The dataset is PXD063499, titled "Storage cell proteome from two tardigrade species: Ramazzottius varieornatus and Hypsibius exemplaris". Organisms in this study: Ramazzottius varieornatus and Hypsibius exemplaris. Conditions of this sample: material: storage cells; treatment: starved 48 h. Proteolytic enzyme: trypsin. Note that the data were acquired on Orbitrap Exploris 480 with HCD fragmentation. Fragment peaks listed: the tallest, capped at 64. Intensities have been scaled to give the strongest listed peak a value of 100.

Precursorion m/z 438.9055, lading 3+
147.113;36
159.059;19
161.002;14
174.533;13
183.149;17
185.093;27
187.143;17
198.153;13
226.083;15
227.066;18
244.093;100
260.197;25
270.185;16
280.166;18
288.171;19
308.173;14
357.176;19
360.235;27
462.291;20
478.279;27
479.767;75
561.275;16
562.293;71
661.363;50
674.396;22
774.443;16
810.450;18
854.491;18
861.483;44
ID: DQLPSIVSDGRK
Match confidence: 0.99
Other contenders: none in contention
Modifications: none; Formula: C55H95N17O20; Calculated mass: 1313.6939 Da; Mass error: +0.6 ppm; Explained intensity: 62%; Backbone bonds with an ion: 8 of 11; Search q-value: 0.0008; Protein match: Uncharacterized protein (RvY_04262-1, A0A1D1UR27); Protein positions: 28-39; Organism: Ramazzottius varieornatus; Observed mass: 1313.695 Da
Annotation: y1 147.11 | y3 360.24 | y5 562.29 | y6 661.36 | y7 774.44 | y8 861.48 | y9++ 479.77 | b2 244.09 | b3 357.18 | b2-H2O 226.08 | b2-NH3 227.07 | PS internal 185.09